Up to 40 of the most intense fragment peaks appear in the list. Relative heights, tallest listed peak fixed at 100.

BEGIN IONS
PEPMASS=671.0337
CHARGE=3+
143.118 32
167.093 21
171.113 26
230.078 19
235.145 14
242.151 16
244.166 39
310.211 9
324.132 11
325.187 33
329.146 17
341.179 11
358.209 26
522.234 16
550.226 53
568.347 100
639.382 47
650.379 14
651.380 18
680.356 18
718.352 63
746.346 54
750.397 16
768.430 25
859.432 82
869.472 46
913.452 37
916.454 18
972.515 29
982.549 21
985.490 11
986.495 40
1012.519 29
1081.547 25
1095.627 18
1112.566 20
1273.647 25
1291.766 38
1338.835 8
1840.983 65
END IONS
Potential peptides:
* [Carbamidomethyl]-VAPEEHPVLLTEAPINPK, long shot, 25%
* VAPEEH[Carbamidomethyl]PVLLTEAPINPK, long shot, 25%
* VAPE[Carbamidomethyl]EHPVLLTEAPINPK, long shot, 10%
* VAPEE[Carbamidomethyl]HPVLLTEAPINPK, long shot, 10%
Observed mass: 2010.079 Da
Peak labels, taking the likeliest candidate: 244.166 [y2], 310.211 [int(PVL)], 325.187 [b3], 341.179 [y3-NH3], 358.209 [y3], 568.347 [y5], 639.382 [y6], 768.430 [y7], 869.472 [y8], 916.454 [b8], 1291.766 [y12]

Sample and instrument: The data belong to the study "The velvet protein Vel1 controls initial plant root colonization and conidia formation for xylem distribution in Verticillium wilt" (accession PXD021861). The biological material was derived from Verticillium dahliae JR2. Sample details: strain: JR2; material: mycelium; medium: potato dextrose medium; time: 72 h growth; extract: GFP-Trap affinity pull-down. enzyme=trypsin. Recorded on Q Exactive HF. Charge deconvolution was applied to those fragments whose charge was readable.